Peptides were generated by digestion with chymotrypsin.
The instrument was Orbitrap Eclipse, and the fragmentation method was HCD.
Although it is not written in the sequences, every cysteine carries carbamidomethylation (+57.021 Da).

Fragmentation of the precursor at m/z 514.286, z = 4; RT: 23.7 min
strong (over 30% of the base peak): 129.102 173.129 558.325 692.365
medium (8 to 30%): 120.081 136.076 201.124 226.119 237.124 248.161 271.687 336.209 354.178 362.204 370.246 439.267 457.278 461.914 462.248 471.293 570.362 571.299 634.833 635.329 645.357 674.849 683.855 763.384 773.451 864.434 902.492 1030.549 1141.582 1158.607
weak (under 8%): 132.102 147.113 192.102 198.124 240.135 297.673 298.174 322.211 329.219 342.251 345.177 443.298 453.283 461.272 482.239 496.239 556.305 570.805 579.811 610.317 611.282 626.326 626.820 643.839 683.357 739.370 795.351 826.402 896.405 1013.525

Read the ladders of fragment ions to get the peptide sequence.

Precursor m/z 514.286 at 4+ works out to 2053.115 Da neutral mass.

y ions, from the C-terminus, starting at water plus a proton (19.018):
y1 147.113: +128.095 = K
y2 248.161: +101.048 = T
y3 362.204: +114.043 = N
y4 461.272: +99.068 = V
y5 558.325: +97.053 = P
y6 645.357: +87.032 = S
y7 773.451: +128.094 = K
y8 902.492: +129.041 = E
y9 1030.549: +128.057 = Q
y10 1158.607: +128.058 = Q
From the end of the y ladder to the whole peptide (MH+): 895.52 = a gap of unknown composition

The b series goes from the N-terminus, and its starting value is a proton (1.007):
b2 201.124: +200.117 = tentatively L/I + S, or T + V, order unknown
b3 329.219: +128.095 = K
b4 457.278: +128.059 = Q
b5 570.362: +113.084 = L/I

Between the cleavages of b 570.362 and y 1158.607, by the precursor mass: 326.16 = a gap of unknown composition

That gives <200.117>KQL<326.16>QQEKSPVNTK; these steps do not settle the rest. Any L could be I.

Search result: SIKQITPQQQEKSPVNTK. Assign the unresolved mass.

200.117: SI, 200.116 by calculation
326.16: TPQ, 326.159 by calculation
Calculated mass 2053.117 Da; observed 2053.115 Da.

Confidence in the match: confident
Marked peaks: 129.102 y1-H2O; 147.113 y1; 173.129 a2; 198.124 int(PQ-CO); 201.124 b2; 226.119 int(PQ); 248.161 y2; 329.219 b3; 336.209 b6++; 345.177 y3-NH3; 354.178 int(PQQ); 362.204 y3; 370.246 int(IKQ); 439.267 b4-H2O; 457.278 b4; 461.272 y4; 461.914 y12+++; 462.248 y12+++ isotope; 471.293 int(KQIT); 482.239 int(PQQQ); 558.325 y5; 570.362 b5; 570.805 y10-H2O++; 571.299 y10-NH3++; 579.811 y10++; 611.282 int(PQQQE); 634.833 y11-H2O++; 635.329 y11-NH3++; 643.839 y11++; 645.357 y6; 683.357 y12-H2O++; 683.855 y12-NH3++; 692.365 y12++; 739.370 int(PQQQEK); 773.451 y7; 902.492 y8; 1013.525 y9-NH3; 1030.549 y9; 1141.582 y10-NH3; 1158.607 y10